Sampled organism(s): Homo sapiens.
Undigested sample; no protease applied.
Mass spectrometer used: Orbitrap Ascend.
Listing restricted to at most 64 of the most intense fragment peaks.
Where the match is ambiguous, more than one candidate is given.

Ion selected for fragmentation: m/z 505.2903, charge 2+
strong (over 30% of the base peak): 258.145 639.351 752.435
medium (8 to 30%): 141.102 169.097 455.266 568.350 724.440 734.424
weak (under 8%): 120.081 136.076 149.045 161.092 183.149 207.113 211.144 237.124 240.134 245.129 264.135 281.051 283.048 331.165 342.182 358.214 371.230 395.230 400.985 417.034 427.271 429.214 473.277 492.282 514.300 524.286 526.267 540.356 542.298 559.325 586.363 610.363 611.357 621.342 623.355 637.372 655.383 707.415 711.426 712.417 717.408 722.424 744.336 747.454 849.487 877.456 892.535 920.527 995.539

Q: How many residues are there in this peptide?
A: 10 residues.

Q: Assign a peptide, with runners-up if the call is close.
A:
#1 LPSPPFLPAA (99%)

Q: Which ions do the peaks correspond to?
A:
y2: 161.092
y3: 258.145
y4: 371.230
b2: 211.144
b4: 395.230
b5: 492.282
b6: 639.351
b7: 752.435
b8: 849.487
b9: 920.527
y3-H2O: 240.134
b6-H2O: 621.342
b7-H2O: 734.424
a2: 183.149
a6: 611.357
a7: 724.440
a9: 892.535
internal-PA-CO: 141.102
internal-PA: 169.097
internal-PF: 245.129
internal-PPF: 342.182
internal-PFL: 358.214
internal-SPPF: 429.214
internal-PPFL: 455.266
internal-PSPPF: 526.267
internal-PPFLPA: 623.355
F immonium: 120.081

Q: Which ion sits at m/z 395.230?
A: At m/z 395.230: b4, corresponding to the first 4 residues (LPSP), charge 1+.

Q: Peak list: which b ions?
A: b2, b4, b5, b6, b7, b8 and b9.

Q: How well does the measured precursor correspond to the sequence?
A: Calculation gives m/z 505.2895, hence an error of +1.6 ppm.

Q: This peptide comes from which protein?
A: CCAAT/enhancer-binding protein delta (CEBPD, P49716), residues 254 to 263.